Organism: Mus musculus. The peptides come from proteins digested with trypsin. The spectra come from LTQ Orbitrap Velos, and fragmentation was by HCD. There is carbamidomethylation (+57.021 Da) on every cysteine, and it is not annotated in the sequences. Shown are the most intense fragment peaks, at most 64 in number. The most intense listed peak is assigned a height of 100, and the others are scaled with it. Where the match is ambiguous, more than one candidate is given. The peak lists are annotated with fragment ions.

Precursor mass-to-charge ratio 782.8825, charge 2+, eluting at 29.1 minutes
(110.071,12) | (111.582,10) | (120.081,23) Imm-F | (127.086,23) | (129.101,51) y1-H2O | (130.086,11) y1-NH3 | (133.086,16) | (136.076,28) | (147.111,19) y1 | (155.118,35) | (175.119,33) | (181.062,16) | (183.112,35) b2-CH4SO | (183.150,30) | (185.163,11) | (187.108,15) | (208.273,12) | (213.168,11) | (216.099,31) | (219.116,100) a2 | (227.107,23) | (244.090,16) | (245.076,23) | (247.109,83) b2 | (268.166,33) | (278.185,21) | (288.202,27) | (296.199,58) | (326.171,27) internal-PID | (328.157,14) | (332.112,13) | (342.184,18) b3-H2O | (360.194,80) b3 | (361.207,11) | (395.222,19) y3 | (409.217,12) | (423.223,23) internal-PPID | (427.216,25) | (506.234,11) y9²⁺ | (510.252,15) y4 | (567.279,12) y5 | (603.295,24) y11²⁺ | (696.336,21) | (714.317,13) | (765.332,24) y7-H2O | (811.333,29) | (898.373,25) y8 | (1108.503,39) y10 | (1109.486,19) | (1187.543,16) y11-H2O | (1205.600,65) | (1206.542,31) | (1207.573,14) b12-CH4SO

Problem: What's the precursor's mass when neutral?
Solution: A neutral mass of 1563.750 Da follows from (m/z − 1.00728) × 2.

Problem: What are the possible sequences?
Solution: M(ox)VLPPIDSEGDTFK - very strong

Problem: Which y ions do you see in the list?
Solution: y1, y3, y4, y5, y8, y9, y10 and y11.

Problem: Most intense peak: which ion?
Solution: Ion: a2. m/z: 219.116. Corresponds to the first 2 residues (MV), charge 1+, minus CO.

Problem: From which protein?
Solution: MAP/microtubule affinity-regulating kinase 3 (Mark3, A0A1Y7VNZ6), residues 567 to 580.

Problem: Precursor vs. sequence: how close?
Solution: The deviation from the calculated m/z of 782.8818 is +0.9 ppm.